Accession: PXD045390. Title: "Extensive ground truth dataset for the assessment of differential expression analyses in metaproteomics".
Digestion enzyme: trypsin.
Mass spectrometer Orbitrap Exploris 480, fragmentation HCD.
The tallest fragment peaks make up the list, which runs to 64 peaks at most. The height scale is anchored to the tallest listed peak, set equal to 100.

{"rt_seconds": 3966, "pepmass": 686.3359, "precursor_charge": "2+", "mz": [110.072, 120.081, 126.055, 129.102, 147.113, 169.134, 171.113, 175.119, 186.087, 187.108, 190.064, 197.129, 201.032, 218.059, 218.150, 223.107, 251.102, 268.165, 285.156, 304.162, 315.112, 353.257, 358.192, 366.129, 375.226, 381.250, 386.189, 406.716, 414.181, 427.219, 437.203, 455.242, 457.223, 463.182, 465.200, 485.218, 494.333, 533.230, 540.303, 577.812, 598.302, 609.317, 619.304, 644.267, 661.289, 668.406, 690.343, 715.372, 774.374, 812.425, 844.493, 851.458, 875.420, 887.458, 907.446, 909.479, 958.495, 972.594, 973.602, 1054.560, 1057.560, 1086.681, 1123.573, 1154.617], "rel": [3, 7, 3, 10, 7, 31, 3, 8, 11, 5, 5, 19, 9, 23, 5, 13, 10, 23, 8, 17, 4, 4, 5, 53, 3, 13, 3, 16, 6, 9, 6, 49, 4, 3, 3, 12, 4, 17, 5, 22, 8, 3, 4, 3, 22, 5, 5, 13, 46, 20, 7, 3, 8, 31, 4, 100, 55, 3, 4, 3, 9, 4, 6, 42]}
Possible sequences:
#1 GC(+57.02)PVAIIQGGDER [99%]
Chemical formula: C56H94N18O20S
Mass error: -2.9 ppm
Matched intensity: 43%
Measured neutral mass: 1370.657 Da
Residues whose order the peaks leave open: G1-C2, G9-D11
Matched peaks:
* 175.119 = y1 +R
* 304.162 = y2 +E
* 533.230 = y5 +GGD
* 661.289 = y6 +Q
* 774.374 = y7 +I
* 887.458 = y8 +I
* 958.495 = y9 +A
* 1057.560 = y10 +V
* 1154.617 = y11 +P
* 577.812 = y11++
* 218.059 = b2 +GC(+57.02)
* 315.112 = b3 +P
* 414.181 = b4 +V
* 485.218 = b5 +A
* 598.302 = b6 +I
* 644.267 = y6-NH3
* 190.064 = a2
* 457.223 = a5
* 268.165 = int PVA
* 381.250 = int PVAI
* 494.333 = int PVAII